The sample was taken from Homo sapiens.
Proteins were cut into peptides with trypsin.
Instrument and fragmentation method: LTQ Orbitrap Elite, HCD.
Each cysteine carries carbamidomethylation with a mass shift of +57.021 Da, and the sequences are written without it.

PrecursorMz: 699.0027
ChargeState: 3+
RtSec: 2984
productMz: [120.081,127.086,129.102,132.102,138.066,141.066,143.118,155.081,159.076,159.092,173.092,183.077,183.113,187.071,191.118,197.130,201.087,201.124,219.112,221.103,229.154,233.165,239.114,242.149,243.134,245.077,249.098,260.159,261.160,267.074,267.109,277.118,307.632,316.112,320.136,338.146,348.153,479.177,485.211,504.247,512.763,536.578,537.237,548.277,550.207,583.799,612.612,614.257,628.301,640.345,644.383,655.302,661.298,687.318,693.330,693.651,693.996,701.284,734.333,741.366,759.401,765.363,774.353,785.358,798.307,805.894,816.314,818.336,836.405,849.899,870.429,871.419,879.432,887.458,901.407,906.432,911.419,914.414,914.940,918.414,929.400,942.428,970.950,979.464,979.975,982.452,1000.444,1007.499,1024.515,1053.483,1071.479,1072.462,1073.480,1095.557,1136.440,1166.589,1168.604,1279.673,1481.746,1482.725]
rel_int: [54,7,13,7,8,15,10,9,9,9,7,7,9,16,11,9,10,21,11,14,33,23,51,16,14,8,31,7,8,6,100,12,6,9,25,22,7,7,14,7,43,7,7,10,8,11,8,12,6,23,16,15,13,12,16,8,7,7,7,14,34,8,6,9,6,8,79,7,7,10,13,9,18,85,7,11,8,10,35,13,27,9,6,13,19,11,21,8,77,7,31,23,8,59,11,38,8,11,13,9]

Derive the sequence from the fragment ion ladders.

Precursor record: m/z 699.0027 | charge 3+ | neutral mass 2093.986 Da.

With water plus a proton (19.018) as the starting point, the y ladder from the C-terminus reads:
y1 132.102: +113.084 = L/I
y2 260.159: +128.057 = Q
y(n) 644.383: +384.224 = an unread stretch
y(n) 759.401: +115.018 = D
y(n) 887.458: +128.057 = Q
y(n) 1024.515: +137.057 = H
y(n) 1095.557: +71.042 = A
y(n) 1166.589: +71.032 = A
y(n) 1279.673: +113.084 = L/I
y(n) 1481.746: +202.073 = a gap that fits A + M, or D + S (order open)
Delta mass, final y ion to intact peptide (MH+): 613.25 = an unread stretch

With a proton (1.007) as the starting point, the b ladder from the N-terminus reads:
b2 267.109: +266.102 = a gap that fits E + H (order open)
b3 338.146: +71.037 = A
b4 485.211: +147.065 = F
b5 614.257: +129.046 = E
b6 701.284: +87.027 = S
b7 816.314: +115.030 = D
b8 929.400: +113.086 = L/I
b9 1000.444: +71.044 = A
b10 1071.479: +71.035 = A

These singly charged ions give only part of the sequence: [266.102]AFESDLAAHQD[384.224]QL. L stands for leucine or isoleucine, which have the same mass.

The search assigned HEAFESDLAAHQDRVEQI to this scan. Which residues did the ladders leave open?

266.102 Da is HE, whose residues add up to 266.102.
384.224 Da is RVE, whose residues add up to 384.212.
Total: 2093.977 Da calculated, 2093.986 Da from the precursor.

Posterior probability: 0.99
Assignments:
120.081 → imm. F
132.102 → y1
173.092 → int(EA-CO)
183.077 → int(EA-H2O)
191.118 → int(AF-CO)
201.087 → int(EA)
219.112 → int(AF)
239.114 → a2
242.149 → y2-H2O
243.134 → y2-NH3
249.098 → b2-H2O
260.159 → y2
267.109 → b2
277.118 → int(FE)
307.632 → b5^2+
320.136 → b3-H2O
338.146 → b3
348.153 → int(EAF)
479.177 → int(FESD)
485.211 → b4
504.247 → y8-NH3^2+
512.763 → y8^2+
548.277 → y9^2+
583.799 → y10^2+
614.257 → b5
640.345 → y11^2+
644.383 → y5
693.330 → precursor-NH3^3+
701.284 → b6
741.366 → y13^2+
759.401 → y6
798.307 → b7-H2O
805.894 → y14^2+
816.314 → b7
870.429 → y7-NH3
879.432 → y15^2+
887.458 → y7
901.407 → a8
906.432 → y16-NH3^2+
914.940 → y16^2+
918.414 → b16^2+
929.400 → b8
970.950 → y17-NH3^2+
979.464 → y17^2+
982.452 → b17^2+
1000.444 → b9
1007.499 → y8-NH3
1024.515 → y8
1071.479 → b10
1095.557 → y9
1166.589 → y10
1279.673 → y11
1481.746 → y13